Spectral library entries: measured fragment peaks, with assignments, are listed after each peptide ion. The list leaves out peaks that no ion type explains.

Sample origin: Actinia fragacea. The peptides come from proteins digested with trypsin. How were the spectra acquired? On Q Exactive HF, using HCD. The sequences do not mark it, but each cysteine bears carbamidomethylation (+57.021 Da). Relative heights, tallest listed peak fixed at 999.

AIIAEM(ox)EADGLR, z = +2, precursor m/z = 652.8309
> 185.129 = 999 (b2)
> 157.134 = 902 (a2)
> 1007.444 = 540 (y9)
> 943.444 = 444 (y9-CH4SO)
> 345.225 = 437 (y3)
> 175.119 = 435 (y1)
> 102.056 = 323 (imm E)
> 298.213 = 304 (b3)
> 936.406 = 303 (y8)
> 872.410 = 302 (y8-CH4SO)
> 1056.530 = 276 (y10-CH4SO)
> 1120.533 = 265 (y10)
> 531.288 = 246 (y5)
> 660.330 = 245 (y6)
> 807.368 = 201 (y7)
> 104.053 = 171 (imm M)
> 460.250 = 136 (y4)
> 743.365 = 130 (y7-CH4SO)
Probability correct: 99%